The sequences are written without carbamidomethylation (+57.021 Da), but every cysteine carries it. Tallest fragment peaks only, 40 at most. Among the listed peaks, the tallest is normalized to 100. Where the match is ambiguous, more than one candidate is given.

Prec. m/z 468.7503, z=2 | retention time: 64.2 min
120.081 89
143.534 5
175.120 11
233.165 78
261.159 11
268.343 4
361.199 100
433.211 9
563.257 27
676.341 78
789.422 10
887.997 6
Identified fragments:
175.120 y1 +R
361.199 y2 +W
563.257 y4 +SD
676.341 y5 +I
789.422 y6 +I
261.159 b2 +FI
233.165 a2
120.081 immonium F
Call: FIISDWR
Probability: 99%
Mods: none; Calculated mass: 935.4865 Da; Precursor error: -0.5 ppm; Matched intensity: 94%; Backbone bonds with an ion: 5 of 6; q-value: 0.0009; Taxon: Homo sapiens; Measured neutral mass: 935.486 Da; Stretches of unproven order: S4-D5

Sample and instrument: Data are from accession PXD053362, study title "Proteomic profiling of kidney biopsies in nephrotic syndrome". The biological source of the sample is Homo sapiens. The sample: material: laser-microdissected kidney biopsy tissue (FFPE); clinical group: idiopathic nephrotic syndrome. Proteins were cut into peptides with trypsin. Mass spectrometer Orbitrap Exploris 480, fragmentation HCD.